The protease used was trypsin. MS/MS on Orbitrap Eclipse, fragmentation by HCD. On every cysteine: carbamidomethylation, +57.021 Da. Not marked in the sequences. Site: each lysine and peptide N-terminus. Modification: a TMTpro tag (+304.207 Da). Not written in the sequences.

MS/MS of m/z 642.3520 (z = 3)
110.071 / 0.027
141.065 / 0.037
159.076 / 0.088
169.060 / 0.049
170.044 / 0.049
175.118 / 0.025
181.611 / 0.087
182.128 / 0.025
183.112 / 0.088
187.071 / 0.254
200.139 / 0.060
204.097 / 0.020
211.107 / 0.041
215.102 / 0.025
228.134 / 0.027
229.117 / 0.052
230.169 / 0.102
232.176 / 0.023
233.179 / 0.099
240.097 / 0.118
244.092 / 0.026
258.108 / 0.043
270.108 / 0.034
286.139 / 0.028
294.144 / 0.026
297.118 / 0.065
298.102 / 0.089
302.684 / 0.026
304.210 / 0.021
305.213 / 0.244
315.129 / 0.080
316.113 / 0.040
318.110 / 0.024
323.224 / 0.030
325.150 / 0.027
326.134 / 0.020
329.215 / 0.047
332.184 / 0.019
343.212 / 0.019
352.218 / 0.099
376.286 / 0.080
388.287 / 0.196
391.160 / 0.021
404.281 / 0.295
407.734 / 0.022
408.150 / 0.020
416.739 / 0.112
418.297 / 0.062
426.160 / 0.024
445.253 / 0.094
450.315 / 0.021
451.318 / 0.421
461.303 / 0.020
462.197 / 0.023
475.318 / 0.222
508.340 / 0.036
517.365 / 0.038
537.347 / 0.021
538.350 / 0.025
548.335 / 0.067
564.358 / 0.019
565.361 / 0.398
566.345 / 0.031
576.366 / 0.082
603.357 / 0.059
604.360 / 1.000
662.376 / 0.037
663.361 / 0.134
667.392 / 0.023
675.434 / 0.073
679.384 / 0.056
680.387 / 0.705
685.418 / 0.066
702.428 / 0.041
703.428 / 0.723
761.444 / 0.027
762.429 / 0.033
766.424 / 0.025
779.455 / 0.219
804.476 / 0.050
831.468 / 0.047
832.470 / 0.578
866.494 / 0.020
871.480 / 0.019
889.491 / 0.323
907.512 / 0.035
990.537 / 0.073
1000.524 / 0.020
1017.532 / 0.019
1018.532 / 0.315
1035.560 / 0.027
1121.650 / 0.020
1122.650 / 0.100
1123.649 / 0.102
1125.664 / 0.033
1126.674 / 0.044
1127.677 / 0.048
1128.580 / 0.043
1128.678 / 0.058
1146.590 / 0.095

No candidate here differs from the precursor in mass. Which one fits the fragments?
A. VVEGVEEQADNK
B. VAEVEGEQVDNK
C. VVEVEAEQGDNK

Candidate B.

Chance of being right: 99%
Marked peaks:
mz,ion
604.36,b3
703.43,b4
680.39,y3
832.47,b5
451.32,y1
565.36,y2
889.49,b6
1018.53,b7
404.28,b1
187.07,int EG
305.21,tag ion
475.32,b2
779.46,y4
663.36,y3-NH3
240.10,int EQ-H2O
1146.59,b8
445.25,y5-H2O++
298.10,int EGE-H2O
159.08,int EG-CO
576.37,a3
315.13,int GEQ
376.29,a1
990.54,a7
675.43,a4
548.34,y2-NH3
685.42,b4-H2O
297.12,int GEQ-H2O
200.14,int QV-CO
229.12,int EV
804.48,a5
169.06,int EG-H2O
258.11,int EQ
1128.58,b8-H2O
211.11,int EV-H2O
316.11,int EGE
662.38,y3-H2O
907.51,y5
762.43,y4-NH3
286.14,int VEG
761.44,y4-H2O
228.13,int QV
215.10,int VD
1000.52,b7-H2O
332.18,y3-NH3++
871.48,b6-H2O